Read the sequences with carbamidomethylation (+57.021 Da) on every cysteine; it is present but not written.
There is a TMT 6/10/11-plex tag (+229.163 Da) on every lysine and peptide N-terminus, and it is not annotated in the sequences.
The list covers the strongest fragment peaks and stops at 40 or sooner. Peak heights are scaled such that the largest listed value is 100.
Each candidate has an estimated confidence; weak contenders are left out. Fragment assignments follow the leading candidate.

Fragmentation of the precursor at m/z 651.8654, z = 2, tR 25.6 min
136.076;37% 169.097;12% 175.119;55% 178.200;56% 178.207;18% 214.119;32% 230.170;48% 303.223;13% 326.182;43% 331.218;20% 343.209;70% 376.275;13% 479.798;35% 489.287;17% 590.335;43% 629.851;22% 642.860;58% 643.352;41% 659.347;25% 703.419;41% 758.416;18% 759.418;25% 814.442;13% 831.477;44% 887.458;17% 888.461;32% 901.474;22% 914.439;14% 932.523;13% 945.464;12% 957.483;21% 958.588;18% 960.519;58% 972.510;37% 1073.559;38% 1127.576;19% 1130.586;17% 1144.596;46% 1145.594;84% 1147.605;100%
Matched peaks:
169.10,internal PA
175.12,y1
230.17,cleaved tag
303.22,a1
326.18,y3-NH3
331.22,b1
343.21,y3
489.29,b3
590.34,b4
642.86,prec-H2O^2
643.35,prec-NH3^2
703.42,b5
814.44,y7
831.48,b6
901.47,y8
932.52,a7
960.52,b7
972.51,y9
ID: TASTIQEPAR
Match confidence: very strong
Chemical formula: C52[13C]4H96N15[15N]O19
Theoretical neutral mass: 1301.7142 Da
Share of listed intensity explained: 48%
Cleavages seen: 8 of 9
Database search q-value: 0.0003
Taxon: Mus musculus
Residues whose order the peaks leave open: P8-A9

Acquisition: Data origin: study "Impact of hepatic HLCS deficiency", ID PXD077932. The sample was obtained from Mus musculus. Sample conditions: run type: fraction series; material: liver; genotype: Hlcs floxed; time: 24 h fasted; tmt mix: eGFP-injected control and iCre-injected Hlcs liver knockout; fraction: 8. Protease: trypsin. Instrument = Orbitrap Fusion Lumos; fragmentation = HCD.